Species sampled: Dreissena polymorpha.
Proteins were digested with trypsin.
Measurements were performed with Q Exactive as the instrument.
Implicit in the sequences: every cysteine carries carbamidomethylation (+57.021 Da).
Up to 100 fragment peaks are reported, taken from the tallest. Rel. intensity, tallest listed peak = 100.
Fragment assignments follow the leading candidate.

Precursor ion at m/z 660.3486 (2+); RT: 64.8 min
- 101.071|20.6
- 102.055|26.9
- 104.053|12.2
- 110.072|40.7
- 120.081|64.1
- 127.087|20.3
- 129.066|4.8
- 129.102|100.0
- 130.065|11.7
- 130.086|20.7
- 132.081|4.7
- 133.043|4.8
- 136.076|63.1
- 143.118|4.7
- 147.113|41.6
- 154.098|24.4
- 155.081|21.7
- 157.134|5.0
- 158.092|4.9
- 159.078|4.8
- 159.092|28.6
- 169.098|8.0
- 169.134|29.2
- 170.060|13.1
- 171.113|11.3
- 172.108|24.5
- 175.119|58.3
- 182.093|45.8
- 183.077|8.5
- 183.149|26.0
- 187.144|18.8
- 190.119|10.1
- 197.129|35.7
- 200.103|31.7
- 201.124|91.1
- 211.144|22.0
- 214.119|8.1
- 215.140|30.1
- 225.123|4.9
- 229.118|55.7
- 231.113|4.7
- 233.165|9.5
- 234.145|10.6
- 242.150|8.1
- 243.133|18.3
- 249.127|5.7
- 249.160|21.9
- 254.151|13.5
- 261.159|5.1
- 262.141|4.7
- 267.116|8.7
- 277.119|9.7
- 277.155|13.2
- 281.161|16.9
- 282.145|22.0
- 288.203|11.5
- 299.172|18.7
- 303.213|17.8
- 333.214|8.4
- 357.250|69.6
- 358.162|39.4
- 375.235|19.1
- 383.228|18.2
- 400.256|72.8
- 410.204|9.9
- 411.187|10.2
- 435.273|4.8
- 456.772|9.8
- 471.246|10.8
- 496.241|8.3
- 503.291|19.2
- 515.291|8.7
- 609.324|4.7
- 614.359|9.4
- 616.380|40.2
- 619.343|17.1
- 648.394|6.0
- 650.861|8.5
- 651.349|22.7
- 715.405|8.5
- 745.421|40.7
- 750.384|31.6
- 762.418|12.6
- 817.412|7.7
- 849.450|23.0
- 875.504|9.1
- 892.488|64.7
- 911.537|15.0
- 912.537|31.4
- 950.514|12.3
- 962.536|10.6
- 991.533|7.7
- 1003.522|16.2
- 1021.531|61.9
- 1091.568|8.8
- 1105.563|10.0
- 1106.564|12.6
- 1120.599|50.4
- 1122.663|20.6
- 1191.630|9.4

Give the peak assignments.
y1 +R (175.119); y2 +L (288.203); y3 +S (375.235); y4 +Q (503.291); y5 +L (616.380); y6 +E (745.421); y7 +F (892.488); y8 +E (1021.531); y9 +V (1120.599); y10 +A (1191.630); b2 +QA (200.103); b3 +V (299.172); b7 (817.412); y1-NH3 (158.092); y8-H2O (1003.522); b2-H2O (182.093); b2-NH3 (183.077); b3-H2O (281.161); b3-NH3 (282.145); b4-H2O (410.204); b4-NH3 (411.187); a1 (101.071); a2 (172.108); precursor-H2O²⁺ (651.349); Imm-E (102.055); Imm-F (120.081)

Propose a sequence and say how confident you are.
1. QAVEFELQSLR	confident

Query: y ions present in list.
y1, y2, y3, y4, y5, y6, y7, y8, y9 and y10.

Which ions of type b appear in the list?
b2, b3 and b7.

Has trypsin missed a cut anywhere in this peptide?
None present.

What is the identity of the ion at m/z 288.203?
m/z 288.203 is labelled y2, which refers to the last 2 residues (LR), charge 1+.